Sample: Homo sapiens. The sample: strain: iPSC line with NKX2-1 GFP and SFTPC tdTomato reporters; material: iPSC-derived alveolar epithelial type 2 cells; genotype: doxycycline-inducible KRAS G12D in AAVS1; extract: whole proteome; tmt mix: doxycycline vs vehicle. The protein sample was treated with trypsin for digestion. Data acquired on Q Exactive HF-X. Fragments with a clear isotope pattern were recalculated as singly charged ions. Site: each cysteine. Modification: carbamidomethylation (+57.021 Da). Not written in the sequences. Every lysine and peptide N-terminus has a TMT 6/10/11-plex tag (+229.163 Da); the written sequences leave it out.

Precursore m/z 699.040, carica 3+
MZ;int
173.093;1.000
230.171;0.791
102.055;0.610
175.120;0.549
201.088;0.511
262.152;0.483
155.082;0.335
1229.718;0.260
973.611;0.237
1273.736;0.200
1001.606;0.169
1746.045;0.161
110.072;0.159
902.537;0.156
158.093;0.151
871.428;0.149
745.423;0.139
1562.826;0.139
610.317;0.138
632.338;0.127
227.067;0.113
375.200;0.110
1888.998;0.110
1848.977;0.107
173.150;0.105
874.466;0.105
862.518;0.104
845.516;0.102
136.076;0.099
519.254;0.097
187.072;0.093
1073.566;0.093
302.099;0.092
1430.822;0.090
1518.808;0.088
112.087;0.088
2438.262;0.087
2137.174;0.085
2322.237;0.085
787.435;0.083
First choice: HNEFNPQHSLLVQFR
Confidence in the match: 0.90
Cleavages seen: 4 of 14
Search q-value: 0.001
From protein: Mothers against decapentaplegic homolog 5 (SMAD5, Q99717)
Protein's organism: Homo sapiens
Residues the ladder does not order: H1-E3, F4-N5, P6-H8, S9-F14
Interpreted peaks:
175.120 y1
862.518 y7
610.317 b3
871.428 b5
158.093 y1-NH3
102.055 imm. E
110.072 imm. H
112.087 imm. R-NH3
230.171 intact tag